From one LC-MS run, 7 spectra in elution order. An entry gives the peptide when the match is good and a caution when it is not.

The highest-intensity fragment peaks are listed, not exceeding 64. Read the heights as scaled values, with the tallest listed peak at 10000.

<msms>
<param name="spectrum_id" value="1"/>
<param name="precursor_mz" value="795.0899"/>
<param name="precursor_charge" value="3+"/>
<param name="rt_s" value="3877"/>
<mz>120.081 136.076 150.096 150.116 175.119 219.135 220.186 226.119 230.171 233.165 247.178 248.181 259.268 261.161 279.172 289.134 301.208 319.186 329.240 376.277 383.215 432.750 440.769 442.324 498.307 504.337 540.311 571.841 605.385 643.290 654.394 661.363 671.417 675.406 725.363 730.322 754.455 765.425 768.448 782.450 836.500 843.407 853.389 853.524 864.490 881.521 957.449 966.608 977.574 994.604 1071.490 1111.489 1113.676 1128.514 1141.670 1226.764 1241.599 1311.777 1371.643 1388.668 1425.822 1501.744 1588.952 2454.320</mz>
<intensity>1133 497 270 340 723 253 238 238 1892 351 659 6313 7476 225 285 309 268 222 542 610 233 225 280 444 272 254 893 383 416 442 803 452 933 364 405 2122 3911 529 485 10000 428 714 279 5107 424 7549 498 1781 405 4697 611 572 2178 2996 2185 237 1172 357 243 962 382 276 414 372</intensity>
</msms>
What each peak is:
* 175.12 = y_1 +R
* 643.29 = y_5
* 730.32 = y_6 +S
* 843.41 = y_7 +I
* 957.45 = y_8 +N
* 1071.49 = y_9 +N
* 1128.51 = y_10 +G
* 1241.60 = y_11 +I
* 1388.67 = y_12 +F
* 1501.74 = y_13 +I
* 279.17 = b_3++ +[+229.1629]-RGN
* 654.39 = b_4 +P
* 782.45 = b_5 +Q
* 881.52 = b_6 +V
* 994.60 = b_7 +I
* 1141.67 = b_8 +F
* 1311.78 = b_10 +IG
* 1425.82 = b_11 +N
* 289.13 = y_2-NH3
* 1111.49 = y_10-NH3
* 1371.64 = y_12-NH3
* 540.31 = b_3-NH3
* 319.19 = b_4-NH3++
* 765.43 = b_5-NH3
* 383.22 = b_5-NH3++
* 864.49 = b_6-NH3
* 432.75 = b_6-NH3++
* 977.57 = b_7-NH3
* 754.46 = a_5
* 853.52 = a_6
* 966.61 = a_7
* 1113.68 = a_8
* 226.12 = internal PQ
* 233.17 = internal IF-CO
* 261.16 = internal IF
* 120.08 = immonium F
* 136.08 = immonium Y
* 230.17 = cleaved tag
Top hit: [+229.1629]-RGNPQVIFIGNNISSSYMR picked at isotope +1
How sure: 0.99

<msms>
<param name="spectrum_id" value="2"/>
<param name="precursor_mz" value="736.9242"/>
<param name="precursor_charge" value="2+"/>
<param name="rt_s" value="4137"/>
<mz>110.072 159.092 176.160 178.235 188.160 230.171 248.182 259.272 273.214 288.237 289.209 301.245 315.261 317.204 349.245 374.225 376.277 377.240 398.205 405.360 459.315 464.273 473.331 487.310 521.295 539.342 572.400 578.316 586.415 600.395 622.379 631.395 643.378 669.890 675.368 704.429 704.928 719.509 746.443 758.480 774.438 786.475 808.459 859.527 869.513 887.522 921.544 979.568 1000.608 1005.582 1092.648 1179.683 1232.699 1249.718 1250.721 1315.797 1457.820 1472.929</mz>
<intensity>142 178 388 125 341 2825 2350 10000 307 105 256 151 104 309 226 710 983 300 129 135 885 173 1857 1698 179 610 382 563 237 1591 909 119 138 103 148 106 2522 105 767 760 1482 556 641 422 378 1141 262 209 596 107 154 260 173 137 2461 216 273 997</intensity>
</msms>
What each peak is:
* 376.28 = y_1 +K[+229.1629]
* 539.34 = y_2 +Y
* 317.20 = b_1 +[+229.1629]-S
* 374.23 = b_2 +G
* 487.31 = b_3 +L
* 600.40 = b_4 +L
* 786.48 = b_5 +W
* 622.38 = y_3-CH4SO
* 808.46 = y_4-CH4SO
* 921.54 = y_5-CH4SO
* 869.51 = b_6-CH4SO
* 289.21 = a_1
* 459.32 = a_3
* 572.40 = a_4
* 758.48 = a_5
* 704.43 = precursor-CH4SO++
* 159.09 = immonium W
* 230.17 = cleaved tag
* 704.93 = precursor-CH4SO++ 13C
Top hit: [+229.1629]-SGLLWM[+15.9949]YK[+229.1629] picked at isotope +1
How sure: 0.99

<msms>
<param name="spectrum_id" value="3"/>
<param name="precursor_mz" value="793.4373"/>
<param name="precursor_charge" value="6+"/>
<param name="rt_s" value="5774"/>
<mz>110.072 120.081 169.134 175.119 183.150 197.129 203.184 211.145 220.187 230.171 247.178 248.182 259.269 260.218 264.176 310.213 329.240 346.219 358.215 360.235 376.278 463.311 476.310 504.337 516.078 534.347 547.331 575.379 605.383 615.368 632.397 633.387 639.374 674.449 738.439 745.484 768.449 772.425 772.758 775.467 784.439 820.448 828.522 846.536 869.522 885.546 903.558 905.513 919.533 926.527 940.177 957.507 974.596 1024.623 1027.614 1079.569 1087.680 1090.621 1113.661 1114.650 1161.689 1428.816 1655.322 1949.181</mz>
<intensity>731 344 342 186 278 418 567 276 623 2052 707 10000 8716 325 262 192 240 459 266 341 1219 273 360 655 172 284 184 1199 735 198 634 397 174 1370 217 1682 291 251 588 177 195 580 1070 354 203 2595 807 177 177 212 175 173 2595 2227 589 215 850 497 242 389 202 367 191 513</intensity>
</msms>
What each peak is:
* 376.28 = y_1 +K[+229.1629]
* 463.31 = y_2 +S
* 534.35 = y_3 +A
* 605.38 = y_4 +A
* 768.45 = y_5 +Y
* 905.51 = y_6 +H
* 639.37 = b_3 +[+229.1629]-YFV
* 919.53 = b_12++
* 1113.66 = y_15-H2O++
* 110.07 = immonium H
* 120.08 = immonium F
* 230.17 = cleaved tag
Top hit: [+229.1629]-YFVENDIK[+229.1629]GTVIN[+0.9840]M[+15.9949]SSVHEK[+229.1629]IPWPLFVHYAASK[+229.1629] picked at isotope +2
How sure: 0.50
Next best: [+229.1629]-YFVENDIK[+229.1629]GTVINM[+15.9949]SSVHEK[+229.1629]IPWPLFVHYAASK[+229.1629] picked at isotope +3, 0.25; [+229.1629]-YFVEN[+0.9840]DIK[+229.1629]GTVINM[+15.9949]SSVHEK[+229.1629]IPWPLFVHYAASK[+229.1629] picked at isotope +2, 0.05; [+229.1629]-YFVENDIK[+229.1629]GTVINMSSVHEK[+229.1629]IPW[+15.9949]PLFVHYAASK[+229.1629] picked at isotope +3, 0.05

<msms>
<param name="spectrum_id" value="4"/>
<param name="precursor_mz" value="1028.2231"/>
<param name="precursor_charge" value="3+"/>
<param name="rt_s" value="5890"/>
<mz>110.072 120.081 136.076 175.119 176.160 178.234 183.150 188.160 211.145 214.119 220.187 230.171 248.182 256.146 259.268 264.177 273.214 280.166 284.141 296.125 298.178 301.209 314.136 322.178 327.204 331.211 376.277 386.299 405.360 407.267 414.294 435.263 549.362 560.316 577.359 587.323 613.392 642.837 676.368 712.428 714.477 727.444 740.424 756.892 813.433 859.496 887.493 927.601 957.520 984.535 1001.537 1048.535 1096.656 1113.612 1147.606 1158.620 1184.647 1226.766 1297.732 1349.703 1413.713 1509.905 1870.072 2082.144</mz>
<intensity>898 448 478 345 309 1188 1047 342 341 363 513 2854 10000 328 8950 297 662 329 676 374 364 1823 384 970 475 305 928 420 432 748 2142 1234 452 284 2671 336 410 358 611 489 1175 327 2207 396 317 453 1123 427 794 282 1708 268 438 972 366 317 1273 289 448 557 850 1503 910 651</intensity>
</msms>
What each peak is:
* 376.28 = y_1 +K[+229.1629]
* 714.48 = y_4 +PQI
* 927.60 = y_6 +GR
* 1226.77 = y_8 +IW
* 1509.91 = y_10 +PW
* 1870.07 = y_14
* 2082.14 = y_16 +PD
* 301.21 = b_1 +[+229.1629]-A
* 414.29 = b_2 +L
* 577.36 = b_3 +Y
* 740.42 = b_4 +Y
* 887.49 = b_5 +F
* 1001.54 = b_6 +N
* 1096.66 = y_7-NH3
* 984.54 = y_15-NH3++
* 273.21 = a_1
* 386.30 = a_2
* 549.36 = a_3
* 712.43 = a_4
* 859.50 = a_5
* 296.13 = internal PDT-H2O
* 314.14 = internal PDT
* 120.08 = immonium F
* 136.08 = immonium Y
* 230.17 = cleaved tag
Top hit: [+229.1629]-ALYYFNPDTATSPWIWGRPQIK[+229.1629]
How sure: 0.99

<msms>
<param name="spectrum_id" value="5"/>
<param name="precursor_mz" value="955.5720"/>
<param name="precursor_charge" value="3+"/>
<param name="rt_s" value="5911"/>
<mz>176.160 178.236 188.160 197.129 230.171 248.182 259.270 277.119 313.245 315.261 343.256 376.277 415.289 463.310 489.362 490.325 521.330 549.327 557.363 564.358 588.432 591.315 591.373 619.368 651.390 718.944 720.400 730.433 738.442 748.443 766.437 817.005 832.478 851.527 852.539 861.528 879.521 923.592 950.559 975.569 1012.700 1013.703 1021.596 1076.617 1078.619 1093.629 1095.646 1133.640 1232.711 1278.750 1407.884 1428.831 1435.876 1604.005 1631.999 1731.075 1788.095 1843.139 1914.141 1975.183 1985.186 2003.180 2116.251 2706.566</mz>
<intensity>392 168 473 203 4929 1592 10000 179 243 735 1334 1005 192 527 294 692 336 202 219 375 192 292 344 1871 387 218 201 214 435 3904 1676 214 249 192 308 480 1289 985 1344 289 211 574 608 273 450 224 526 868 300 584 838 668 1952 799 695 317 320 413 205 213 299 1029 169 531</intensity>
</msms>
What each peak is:
* 376.28 = y_1 +K[+229.1629]
* 463.31 = y_2 +S
* 564.36 = y_3 +T
* 651.39 = y_4 +S
* 748.44 = y_5 +P
* 861.53 = y_6 +L
* 975.57 = y_7 +N
* 1076.62 = y_8 +T
* 1133.64 = y_9 +G
* 1232.71 = y_10 +V
* 1428.83 = y_12 +PV
* 1914.14 = y_15 +AGK[+229.1629]
* 1985.19 = y_16 +A
* 343.26 = b_1 +[+229.1629]-L
* 490.33 = b_2 +F
* 619.37 = b_3 +E
* 766.44 = b_4 +F
* 879.52 = b_5 +L
* 950.56 = b_6 +A
* 1021.60 = b_7 +A
* 1078.62 = b_8 +G
* 1435.88 = b_9 +K[+229.1629]
* 1632.00 = b_11 +PV
* 1731.08 = b_12 +V
* 1788.10 = b_13 +G
* 2003.18 = b_15 +TN
* 2116.25 = b_16 +L
* 730.43 = y_5-H2O
* 315.26 = a_1
* 591.37 = a_3
* 738.44 = a_4
* 851.53 = a_5
* 1407.88 = a_9
* 1604.01 = a_11
* 1975.18 = a_15
* 197.13 = internal PV
* 277.12 = internal FE
* 415.29 = internal GK[+229.1629]
* 557.36 = internal AAGK[+229.1629]
* 230.17 = cleaved tag
Top hit: [+229.1629]-LFEFLAAGK[+229.1629]PVVGTNLPSTSK[+229.1629] picked at isotope +1
How sure: 0.99

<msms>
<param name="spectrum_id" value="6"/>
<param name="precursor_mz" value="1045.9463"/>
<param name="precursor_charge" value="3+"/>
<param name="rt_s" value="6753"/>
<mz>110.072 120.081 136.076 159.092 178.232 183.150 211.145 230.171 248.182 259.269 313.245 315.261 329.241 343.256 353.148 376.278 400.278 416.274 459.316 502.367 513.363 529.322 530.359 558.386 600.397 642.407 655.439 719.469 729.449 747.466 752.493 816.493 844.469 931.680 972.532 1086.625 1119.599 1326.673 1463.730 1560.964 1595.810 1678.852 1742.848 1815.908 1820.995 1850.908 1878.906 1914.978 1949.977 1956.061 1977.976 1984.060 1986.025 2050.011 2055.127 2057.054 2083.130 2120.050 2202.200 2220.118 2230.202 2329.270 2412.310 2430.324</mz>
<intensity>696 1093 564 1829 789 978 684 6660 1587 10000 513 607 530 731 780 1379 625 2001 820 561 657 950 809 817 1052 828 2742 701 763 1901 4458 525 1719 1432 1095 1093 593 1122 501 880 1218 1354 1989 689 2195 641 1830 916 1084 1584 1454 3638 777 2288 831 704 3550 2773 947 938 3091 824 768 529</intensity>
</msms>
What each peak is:
* 376.28 = y_1 +K[+229.1629]
* 931.68 = y_4 +VVK[+229.1629]
* 343.26 = b_1 +[+229.1629]-L
* 400.28 = b_2 +G
* 513.36 = b_3 +L
* 600.40 = b_4 +S
* 747.47 = b_5 +F
* 1086.63 = b_8 +PQN
* 729.45 = b_5-H2O
* 315.26 = a_1
* 719.47 = a_5
* 120.08 = immonium F
* 159.09 = immonium W
* 230.17 = cleaved tag
Top hit: [+229.1629]-LGLSFPQNWLLLSDQFN[+0.9840]VVK[+229.1629]K[+229.1629] picked at isotope +1
How sure: 0.70
Next best: [+229.1629]-LGLSFPQNWLLLSDQ[+0.9840]FNVVK[+229.1629]K[+229.1629] picked at isotope +1, 0.10; [+229.1629]-LGLSFPQNWLLLSDQFNVVK[+229.1629]K[+229.1629] picked at isotope +2, 0.05
The 1 Da shift has two readings: isotope or deamidation.

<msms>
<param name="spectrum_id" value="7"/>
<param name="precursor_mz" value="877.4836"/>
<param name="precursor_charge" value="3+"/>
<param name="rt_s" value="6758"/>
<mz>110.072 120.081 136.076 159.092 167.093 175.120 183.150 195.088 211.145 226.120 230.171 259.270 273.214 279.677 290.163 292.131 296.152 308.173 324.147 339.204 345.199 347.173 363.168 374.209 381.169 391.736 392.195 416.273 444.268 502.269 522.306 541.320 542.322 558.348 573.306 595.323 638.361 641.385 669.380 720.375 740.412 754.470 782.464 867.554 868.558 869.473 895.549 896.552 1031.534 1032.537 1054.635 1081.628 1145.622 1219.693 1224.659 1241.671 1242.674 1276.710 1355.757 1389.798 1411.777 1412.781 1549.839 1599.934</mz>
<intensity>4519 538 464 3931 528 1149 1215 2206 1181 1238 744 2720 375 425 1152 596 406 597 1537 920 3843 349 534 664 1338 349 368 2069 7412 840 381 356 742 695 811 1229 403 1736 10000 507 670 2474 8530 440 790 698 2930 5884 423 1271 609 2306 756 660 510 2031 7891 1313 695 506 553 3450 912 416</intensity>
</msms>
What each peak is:
* 175.12 = y_1 +R
* 522.31 = y_4 +LFS
* 740.41 = y_6 +AF
* 573.31 = y_9++ +LYQ[+0.9840]
* 345.20 = b_1 +[+229.1629]-D
* 444.27 = b_2 +V
* 541.32 = b_3 +P
* 669.38 = b_4 +Q
* 782.46 = b_5 +L
* 895.55 = b_6 +I
* 1081.63 = b_7 +W
* 638.36 = b_9++ +HG
* 392.20 = y_3-NH3
* 416.27 = a_2
* 641.39 = a_4
* 754.47 = a_5
* 867.55 = a_6
* 167.09 = internal HG-CO
* 183.15 = internal LP-CO
* 195.09 = internal HG
* 211.15 = internal LP
* 226.12 = internal PQ
* 296.15 = internal WH-CO
* 308.17 = internal HGL
* 324.15 = internal WH
* 339.20 = internal PQL
* 374.21 = internal PLY
* 381.17 = internal WHG
* 110.07 = immonium H
* 120.08 = immonium F
* 136.08 = immonium Y
* 159.09 = immonium W
* 230.17 = cleaved tag
Top hit: [+229.1629]-DVPQLIWHGLPLYQ[+0.9840]AFLFSR
How sure: 0.75

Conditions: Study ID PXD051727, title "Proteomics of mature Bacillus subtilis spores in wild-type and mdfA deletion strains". The sample was taken from Bacillus subtilis PY79. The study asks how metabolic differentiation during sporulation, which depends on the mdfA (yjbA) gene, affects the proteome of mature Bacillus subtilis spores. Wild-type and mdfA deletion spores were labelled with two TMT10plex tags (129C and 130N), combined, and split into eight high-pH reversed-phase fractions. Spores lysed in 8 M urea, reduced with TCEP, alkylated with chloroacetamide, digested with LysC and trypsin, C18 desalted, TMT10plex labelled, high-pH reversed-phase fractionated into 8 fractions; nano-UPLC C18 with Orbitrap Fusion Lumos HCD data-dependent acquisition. The sample: strain: PY79; material: mature spores; extract: high pH reversed-phase peptide fraction; fraction: 8. The protease here was trypsin.